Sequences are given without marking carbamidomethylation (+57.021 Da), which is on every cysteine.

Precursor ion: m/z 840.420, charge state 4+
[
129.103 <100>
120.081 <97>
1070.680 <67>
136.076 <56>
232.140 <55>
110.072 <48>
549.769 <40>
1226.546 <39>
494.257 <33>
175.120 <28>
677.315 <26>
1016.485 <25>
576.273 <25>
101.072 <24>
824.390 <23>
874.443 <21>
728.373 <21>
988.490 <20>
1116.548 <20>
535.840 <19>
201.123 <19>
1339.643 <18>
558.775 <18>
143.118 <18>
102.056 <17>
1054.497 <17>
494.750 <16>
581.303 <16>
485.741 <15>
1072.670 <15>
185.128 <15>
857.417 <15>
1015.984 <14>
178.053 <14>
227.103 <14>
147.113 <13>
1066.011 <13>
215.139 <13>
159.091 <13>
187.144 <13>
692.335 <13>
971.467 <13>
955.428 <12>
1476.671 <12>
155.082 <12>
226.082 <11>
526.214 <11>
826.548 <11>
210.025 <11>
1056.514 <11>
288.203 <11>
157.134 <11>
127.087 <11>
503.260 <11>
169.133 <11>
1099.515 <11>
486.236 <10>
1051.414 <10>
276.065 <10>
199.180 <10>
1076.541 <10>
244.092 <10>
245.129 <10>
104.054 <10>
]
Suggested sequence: QAERLFENQLVGPESIAHIGDVMFTGTADGR
Confidence: 90%
Runners-up: n/a
Mods: none; Calculated monoisotopic mass: 3357.6412 Da; Cleavages seen: 14 of 30; Source protein: Adipocyte plasma membrane-associated protein (APMAP, Q9HDC9); Protein's organism: Homo sapiens; Precursor neutral mass: 3357.651 Da; Order not shown by the fragments: Q1-E7, L10-V11, G12-A17, G20-D21, G26-D29
Labelled peaks: 175.120 -> y1 +R | 232.140 -> y2 +G | 576.273 -> y6 | 677.315 -> y7 +T | 824.390 -> y8 +F | 955.428 -> y9 +M | 1054.497 -> y10 +V | 1226.546 -> y12 +GD | 1339.643 -> y13 +I | 1476.671 -> y14 +H | 1015.984 -> y20^2 | 874.443 -> b7 | 988.490 -> b8 +N | 494.750 -> b8^2 | 1116.548 -> b9 +Q | 558.775 -> b9^2 | 1056.514 -> y21-H2O^2 | 581.303 -> b5-NH3 | 728.373 -> b6-NH3 | 857.417 -> b7-NH3 | 971.467 -> b8-NH3 | 485.741 -> b8-H2O^2 | 486.236 -> b8-NH3^2 | 1099.515 -> b9-NH3 | 549.769 -> b9-H2O^2 | 101.072 -> a1 | 127.087 -> int(GP-CO) | 155.082 -> int(GP) | 157.134 -> int(IA-CO) | 185.128 -> int(IA) | 201.123 -> int(SI) | 226.082 -> int(EN-H2O) | 227.103 -> int(PE) | 244.092 -> int(EN) | 102.056 -> imm. E | 104.054 -> imm. M | 110.072 -> imm. H | 120.081 -> imm. F | 1016.485 -> y20^2 iso1

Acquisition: Sample source (organism): Homo sapiens. The sample: material: peripheral blood mononuclear cells; treatment: inflammatory stimulation; extract: cytoplasmic protein fraction; method: Q Exactive, shotgun LC-MS/MS. Proteolysis: trypsin. The data were collected using HCD fragmentation.